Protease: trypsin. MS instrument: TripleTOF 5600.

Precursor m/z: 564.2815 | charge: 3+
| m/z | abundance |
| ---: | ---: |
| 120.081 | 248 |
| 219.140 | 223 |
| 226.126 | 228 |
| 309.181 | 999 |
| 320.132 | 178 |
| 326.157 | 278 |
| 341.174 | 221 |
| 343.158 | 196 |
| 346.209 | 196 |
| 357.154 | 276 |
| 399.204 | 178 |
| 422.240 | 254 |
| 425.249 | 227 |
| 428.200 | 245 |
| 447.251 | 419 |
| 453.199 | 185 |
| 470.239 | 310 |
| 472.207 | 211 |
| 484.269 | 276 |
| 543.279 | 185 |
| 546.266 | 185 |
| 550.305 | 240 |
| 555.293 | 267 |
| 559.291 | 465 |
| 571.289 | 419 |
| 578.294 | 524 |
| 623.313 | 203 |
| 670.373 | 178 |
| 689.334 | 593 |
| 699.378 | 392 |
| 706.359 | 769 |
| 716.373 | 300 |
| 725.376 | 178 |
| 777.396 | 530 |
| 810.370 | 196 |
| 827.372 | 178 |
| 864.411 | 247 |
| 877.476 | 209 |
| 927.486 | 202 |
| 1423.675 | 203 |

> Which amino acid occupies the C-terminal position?
K, lysine.

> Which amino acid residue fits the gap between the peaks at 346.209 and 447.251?
For a gap of 101.042, the match is threonine (T), with residue mass 101.048.

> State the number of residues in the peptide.
Residue count: 15.

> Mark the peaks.
346.209 (y3); 447.251 (y4); 578.294 (y5); 706.359 (y6); 777.396 (y7); 864.411 (y8); 357.154 (b3); 470.239 (b4); 571.289 (b5); 689.334 (y6-17); 810.370 (b7-17)

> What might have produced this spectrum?
MPQLTQQSAQMTQAK
Confidence in the match: 0.99